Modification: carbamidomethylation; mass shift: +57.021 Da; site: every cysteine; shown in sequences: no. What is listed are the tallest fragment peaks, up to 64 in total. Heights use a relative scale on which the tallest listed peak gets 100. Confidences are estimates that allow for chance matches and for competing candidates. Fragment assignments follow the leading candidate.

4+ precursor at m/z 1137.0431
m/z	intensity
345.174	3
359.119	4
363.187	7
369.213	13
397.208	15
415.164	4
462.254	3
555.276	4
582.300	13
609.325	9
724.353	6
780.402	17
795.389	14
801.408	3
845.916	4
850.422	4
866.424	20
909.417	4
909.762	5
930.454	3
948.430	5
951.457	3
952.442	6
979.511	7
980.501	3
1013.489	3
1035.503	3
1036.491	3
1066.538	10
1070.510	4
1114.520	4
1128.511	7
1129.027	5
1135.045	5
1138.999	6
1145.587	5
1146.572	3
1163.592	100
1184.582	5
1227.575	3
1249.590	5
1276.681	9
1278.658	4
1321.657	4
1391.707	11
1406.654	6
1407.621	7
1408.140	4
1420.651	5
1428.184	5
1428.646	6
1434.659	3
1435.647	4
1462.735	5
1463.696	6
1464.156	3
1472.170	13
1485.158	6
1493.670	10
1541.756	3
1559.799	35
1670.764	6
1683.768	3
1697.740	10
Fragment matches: y3 +ESK at 363.187; y4 +V at 462.254; y5 +F at 609.325; y6 +D at 724.353; y7 +A at 795.389; y8 +A at 866.424; y9 +L at 979.511; y10 +S at 1066.538; y11 +P at 1163.592; y11²⁺ at 582.300; y12 +L at 1276.681; y13 +D at 1391.707; y14 +A at 1462.735; y15 +P at 1559.799; y15²⁺ at 780.402; y16²⁺ +M at 845.916; b7 at 948.430; b17²⁺ at 1070.510; b18²⁺ +E at 1135.045; b19²⁺ +V at 1184.582; b22³⁺ +END at 909.417; b23³⁺ +E at 952.442; b24²⁺ +M at 1493.670; y3-H2O at 345.174; y11-H2O at 1145.587; y11-NH3 at 1146.572; y26-NH3²⁺ at 1435.647; b24-NH3²⁺ at 1485.158; internal END at 359.119; internal PSLA at 369.213; internal PADL at 397.208; internal MPAD at 415.164; internal PSLAAD at 555.276
Possible identities:
1. LKECCEKPLLEK[Carbamyl]SHCIAEVENDEMPADLPSLAADFVESK	55%
2. [Carbamyl]-LKECCEKPLLEKSHCIAEVENDEMPADLPSLAADFVESK	10%
Precursor neutral mass: 4544.143 Da

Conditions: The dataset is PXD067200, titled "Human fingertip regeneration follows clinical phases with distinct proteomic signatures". Material from Homo sapiens was analysed. Recorded for this sample: material: wound fluid; clinical group: fingertip amputation wound; treatment: silicone finger cap. Enzymatic digestion was performed using trypsin. The mass spectrometer was Q Exactive HF.